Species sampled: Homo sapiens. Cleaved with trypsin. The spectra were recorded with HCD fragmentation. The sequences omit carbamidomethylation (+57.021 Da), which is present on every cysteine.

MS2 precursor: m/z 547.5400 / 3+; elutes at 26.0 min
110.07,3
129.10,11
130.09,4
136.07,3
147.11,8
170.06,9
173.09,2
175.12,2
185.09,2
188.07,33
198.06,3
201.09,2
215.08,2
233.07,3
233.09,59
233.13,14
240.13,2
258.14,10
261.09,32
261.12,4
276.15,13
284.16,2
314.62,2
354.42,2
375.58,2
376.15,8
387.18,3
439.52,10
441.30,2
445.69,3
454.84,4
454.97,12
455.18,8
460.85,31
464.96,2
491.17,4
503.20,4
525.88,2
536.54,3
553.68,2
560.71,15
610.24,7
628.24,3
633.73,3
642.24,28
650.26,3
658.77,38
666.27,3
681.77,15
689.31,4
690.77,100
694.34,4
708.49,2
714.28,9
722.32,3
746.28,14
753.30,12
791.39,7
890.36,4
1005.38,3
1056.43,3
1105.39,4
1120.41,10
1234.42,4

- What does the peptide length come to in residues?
  It has 13 residues.

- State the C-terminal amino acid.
  K, that is, lysine.

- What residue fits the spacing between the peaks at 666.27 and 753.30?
  Observed 87.03, residue mass 87.03, matched to serine (S).

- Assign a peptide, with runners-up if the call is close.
  * MEPYDDHSNM[Oxidation]EEK (90%)

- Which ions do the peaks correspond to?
  690.77 = y11^2, 233.09 = a2, 658.77 = y11-64^2, 261.09 = b2, 460.85 = y11^3, 642.24 = y10^2, 681.77 = y11-18^2, 560.71 = y9^2, 746.28 = y12-18^2, 276.15 = y2, 753.30 = y6, 129.10 = y1-18, 1120.41 = y9, 258.14 = y2-18, 147.11 = y1, 376.15 = int. PYD, 610.24 = y10-64^2, 890.36 = y7, 491.17 = int. PYDD, 689.31 = y6-64, 130.09 = y1-17, 503.20 = y8^2, 136.07 = imm Y, 110.07 = imm H, 1005.38 = y8, 387.18 = y3-18, 666.27 = y5, 445.69 = y7^2, 633.73 = y10-17^2